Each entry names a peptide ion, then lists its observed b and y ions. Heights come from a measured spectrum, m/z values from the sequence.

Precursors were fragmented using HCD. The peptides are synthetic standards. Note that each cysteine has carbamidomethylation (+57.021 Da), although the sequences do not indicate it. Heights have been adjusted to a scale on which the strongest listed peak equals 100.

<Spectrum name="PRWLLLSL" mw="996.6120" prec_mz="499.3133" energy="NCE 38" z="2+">
<mass_to_charge>132.102 219.134 254.161 277.166 440.240 553.325 666.409 779.493 866.525</mass_to_charge>
<h>43.99 64.01 23.00 5.00 12.00 54.98 100.00 29.00 8.00</h>
<assignment>"y1" "y2" "b2" "b4 2+" "b3" "b4" "b5" "b6" "b7"</assignment>
</Spectrum>

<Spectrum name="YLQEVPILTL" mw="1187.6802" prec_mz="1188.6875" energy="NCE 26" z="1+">
<mass_to_charge>277.155 346.234 405.213 534.256 556.370 633.324 655.439 730.377 843.461 912.540 956.545 1057.593</mass_to_charge>
<h>2.00 5.00 8.00 32.01 100.00 39.99 7.00 6.00 9.00 1.00 17.00 9.00</h>
<assignment>"b2" "y3" "b3" "b4" "y5" "b5" "y6" "b6" "b7" "y8" "b8" "b9"</assignment>
</Spectrum>

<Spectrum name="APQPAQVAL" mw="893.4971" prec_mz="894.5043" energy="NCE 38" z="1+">
<mass_to_charge>169.097 203.139 297.156 394.208 465.246 593.304 598.356 692.373</mass_to_charge>
<h>16.00 2.00 100.00 9.00 4.00 4.00 3.00 1.00</h>
<assignment>"b2" "y2" "b3" "b4" "b5" "b6" "y6" "b7"</assignment>
</Spectrum>

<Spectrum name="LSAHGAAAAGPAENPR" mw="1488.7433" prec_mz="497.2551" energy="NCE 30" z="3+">
<mass_to_charge>175.119 201.123 272.172 340.180 342.177 370.688 386.215 404.209 409.219 515.257 537.278 586.294 608.315 679.352 683.347 740.369 750.389 807.411 811.406</mass_to_charge>
<h>2.00 1.00 10.00 4.00 100.00 22.00 13.00 1.00 5.00 38.99 13.00 66.02 23.00 40.99 62.01 32.01 16.00 31.01 7.00</h>
<assignment>"y1" "b2" "y2" "b8 2+" "y6 2+" "y7 2+" "y3" "b10 2+" "b4" "y4" "b6" "y5" "b7" "b8" "y6" "y7" "b9" "b10" "y8"</assignment>
</Spectrum>

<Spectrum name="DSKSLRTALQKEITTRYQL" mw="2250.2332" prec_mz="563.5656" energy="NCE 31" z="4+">
<mass_to_charge>132.102 203.066 453.253 486.777 490.947 550.807 558.312 579.325 614.854 641.034 664.701 679.375 680.373 683.732 707.387 712.743 781.420 894.504 1023.547 1100.606</mass_to_charge>
<h>26.66 6.67 53.32 6.67 53.32 33.33 6.67 6.67 33.33 46.66 6.67 46.66 46.66 33.33 33.33 6.67 100.00 46.66 13.33 6.67</h>
<assignment>"y1" "b2" "b12 3+" "b9 2+" "b13 3+" "b10 2+" "b15 3+" "y4" "b11 2+" "y16 3+" "b17 3+" "b12 2+" "y5" "y17 3+" "b18 3+" "y18 3+" "y6" "y7" "y8" "b10"</assignment>
</Spectrum>

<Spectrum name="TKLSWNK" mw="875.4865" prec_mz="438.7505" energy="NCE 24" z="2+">
<mass_to_charge>147.113 230.150 261.156 343.234 388.227 447.235 534.267 616.345 647.351 730.388 775.446</mass_to_charge>
<h>6.00 36.01 7.00 12.00 18.01 7.00 31.01 1.00 100.00 2.00 2.00</h>
<assignment>"y1" "b2" "y2" "b3" "y6 2+" "y3" "y4" "b5" "y5" "b6" "y6"</assignment>
</Spectrum>

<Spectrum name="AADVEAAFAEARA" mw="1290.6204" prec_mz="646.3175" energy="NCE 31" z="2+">
<mass_to_charge>143.081 246.156 258.108 317.193 357.177 446.236 486.219 517.273 557.257 628.294 664.341 735.378 775.362 806.416 846.399 935.458 1034.526 1149.553</mass_to_charge>
<h>17.00 7.00 83.98 18.99 17.00 16.00 22.00 37.99 15.00 9.00 73.00 73.00 4.00 100.00 3.00 100.00 14.00 15.00</h>
<assignment>"b2" "y2" "b3" "y3" "b4" "y4" "b5" "y5" "b6" "b7" "y6" "y7" "b8" "y8" "b9" "y9" "y10" "y11"</assignment>
</Spectrum>